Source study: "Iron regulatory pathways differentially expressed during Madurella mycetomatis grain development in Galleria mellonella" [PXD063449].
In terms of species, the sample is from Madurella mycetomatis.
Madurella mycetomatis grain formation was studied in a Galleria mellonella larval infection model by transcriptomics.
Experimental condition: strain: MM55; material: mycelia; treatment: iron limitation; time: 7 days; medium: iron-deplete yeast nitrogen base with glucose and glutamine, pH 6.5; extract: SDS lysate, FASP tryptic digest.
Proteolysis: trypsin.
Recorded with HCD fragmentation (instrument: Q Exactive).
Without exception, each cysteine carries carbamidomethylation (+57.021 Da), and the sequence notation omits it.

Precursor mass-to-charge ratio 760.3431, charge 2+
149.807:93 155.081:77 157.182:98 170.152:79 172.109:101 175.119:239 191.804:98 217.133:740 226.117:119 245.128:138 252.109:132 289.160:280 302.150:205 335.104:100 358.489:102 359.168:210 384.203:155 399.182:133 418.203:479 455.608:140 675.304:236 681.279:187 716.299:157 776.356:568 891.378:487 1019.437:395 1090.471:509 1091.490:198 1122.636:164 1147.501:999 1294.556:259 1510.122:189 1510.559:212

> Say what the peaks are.
175.119 -> y1+ +R, 289.160 -> y3+ +GG, 418.203 -> y4+ +E, 675.304 -> y7+ +AAD, 776.356 -> y8+ +T, 891.378 -> y9+ +D, 1019.437 -> y10+ +Q, 1090.471 -> y11+ +A, 1147.501 -> y12+ +G, 1294.556 -> y13+ +F, 226.117 -> b3+ +AGP, 716.299 -> y15-NH3++, 155.081 -> internal GP, 217.133 -> internal PF-CO, 245.128 -> internal PF, 302.150 -> internal GPF, 359.168 -> internal GPFG

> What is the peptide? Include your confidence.
AGPFGAQDTAADEGGR
Confidence in the match: 99%

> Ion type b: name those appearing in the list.
b3.

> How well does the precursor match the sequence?
Computed m/z 760.3422, giving +1.1 ppm error.

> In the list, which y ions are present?
y1, y3, y4, y7, y8, y9, y10, y11, y12 and y13.